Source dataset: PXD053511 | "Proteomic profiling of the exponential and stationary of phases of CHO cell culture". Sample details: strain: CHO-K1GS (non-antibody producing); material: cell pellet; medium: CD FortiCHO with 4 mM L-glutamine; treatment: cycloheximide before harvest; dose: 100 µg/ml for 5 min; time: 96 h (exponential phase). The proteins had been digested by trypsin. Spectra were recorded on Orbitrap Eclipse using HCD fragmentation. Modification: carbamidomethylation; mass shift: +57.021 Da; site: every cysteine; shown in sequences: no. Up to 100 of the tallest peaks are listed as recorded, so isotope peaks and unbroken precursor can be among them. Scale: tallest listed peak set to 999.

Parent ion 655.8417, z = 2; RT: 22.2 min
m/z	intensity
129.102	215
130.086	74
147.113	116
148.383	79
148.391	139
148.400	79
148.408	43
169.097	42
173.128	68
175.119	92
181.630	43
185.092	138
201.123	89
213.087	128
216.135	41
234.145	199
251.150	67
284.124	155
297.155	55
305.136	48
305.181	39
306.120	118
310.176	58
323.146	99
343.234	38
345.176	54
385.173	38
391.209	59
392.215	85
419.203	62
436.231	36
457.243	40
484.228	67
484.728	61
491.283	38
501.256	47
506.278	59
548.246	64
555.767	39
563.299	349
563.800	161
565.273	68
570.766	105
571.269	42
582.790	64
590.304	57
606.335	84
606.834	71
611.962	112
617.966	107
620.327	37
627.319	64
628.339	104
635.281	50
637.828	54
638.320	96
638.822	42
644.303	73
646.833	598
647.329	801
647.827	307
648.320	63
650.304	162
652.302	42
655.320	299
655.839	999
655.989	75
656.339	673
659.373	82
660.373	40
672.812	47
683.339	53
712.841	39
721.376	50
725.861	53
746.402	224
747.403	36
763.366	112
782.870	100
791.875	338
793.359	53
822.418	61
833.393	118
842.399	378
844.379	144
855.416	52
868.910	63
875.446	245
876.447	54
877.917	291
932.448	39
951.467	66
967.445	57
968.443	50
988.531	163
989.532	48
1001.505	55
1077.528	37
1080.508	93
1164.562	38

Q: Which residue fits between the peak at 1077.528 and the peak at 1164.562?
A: The distance between the peaks is 87.034, which fits the residue mass of serine (S), 87.032.

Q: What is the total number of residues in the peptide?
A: 12 residues.

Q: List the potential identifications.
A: QGHLESPSLQSK (prob. 99%)

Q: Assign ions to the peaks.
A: 129.102 is y1-H2O; 130.086 is y1-NH3; 147.113 is y1; 173.128 is internal-SL-CO; 185.092 is internal-SP; 201.123 is internal-SL; 216.135 is y2-H2O; 234.145 is y2; 251.150 is internal-HL; 305.136 is b3-H2O; 306.120 is b3-NH3; 323.146 is b3; 345.176 is y3-NH3; 419.203 is b4-NH3; 436.231 is b4; 548.246 is b5-NH3; 563.299 is y10++; 563.800 is y10++ isotope; 565.273 is b5; 582.790 is b11++; 635.281 is b6-NH3; 646.833 is parent-H2O++; 647.329 is parent-NH3++; 647.827 is parent-NH3++ isotope; 652.302 is b6; 655.839 is parent++; 656.339 is parent++ isotope; 659.373 is y6; 660.373 is y6 isotope; 746.402 is y7; 747.403 is y7 isotope; 875.446 is y8; 876.447 is y8 isotope; 932.448 is b9-NH3; 988.531 is y9; 989.532 is y9 isotope; 1077.528 is b10; 1164.562 is b11
Probably mixed in: DPATGTESKEETTEVSASK/3 at m/z 656.31, with 213.087 is b2; 284.124 is b3; 305.181 is y3; 385.173 is b4; 392.215 is y4; 491.283 is y5; 620.327 is y6; 721.376 is y7; 822.418 is y8; 951.467 is y9; 1080.508 is y10